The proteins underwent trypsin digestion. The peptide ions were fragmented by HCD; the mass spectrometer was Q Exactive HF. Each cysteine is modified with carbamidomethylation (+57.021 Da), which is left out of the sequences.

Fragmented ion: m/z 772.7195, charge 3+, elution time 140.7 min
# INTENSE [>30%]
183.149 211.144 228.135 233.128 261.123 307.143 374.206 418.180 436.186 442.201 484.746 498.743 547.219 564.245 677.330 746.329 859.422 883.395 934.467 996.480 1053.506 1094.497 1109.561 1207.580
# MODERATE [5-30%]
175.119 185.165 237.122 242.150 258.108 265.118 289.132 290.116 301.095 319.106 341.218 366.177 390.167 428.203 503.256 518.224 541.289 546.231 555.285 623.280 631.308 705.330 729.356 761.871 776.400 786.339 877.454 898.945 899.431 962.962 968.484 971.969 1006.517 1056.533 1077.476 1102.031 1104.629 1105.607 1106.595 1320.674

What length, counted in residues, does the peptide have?
Its length is 19 residues.

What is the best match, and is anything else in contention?
- LPYEQLDHIICGTVIQECK | 99%

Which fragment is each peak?
183.149	a2
211.144	b2
233.128	PY-CO internal
242.150	QL internal
258.108	EQ internal
261.123	PY internal
289.132	y2-H2O
290.116	y2-NH3
301.095	CGT-H2O internal
307.143	y2
319.106	CGT internal
341.218	VIQ internal
366.177	LDH internal
374.206	b3
390.167	PYE internal
418.180	y3-H2O
436.186	y3
498.743	b8²⁺
503.256	b4
518.224	PYEQ internal
546.231	y4-H2O
547.219	y4-NH3
555.285	b9²⁺
564.245	y4
631.308	b5
677.330	y5
761.871	b13-H2O²⁺
776.400	y6
859.422	b7
877.454	y7
898.945	y15-NH3²⁺
934.467	y8
962.962	y16-H2O²⁺
968.484	a8
971.969	y16²⁺
996.480	b8
1053.506	y17²⁺
1077.476	y9-NH3
1094.497	y9
1102.031	y18²⁺
1109.561	b9
1207.580	y10
1320.674	y11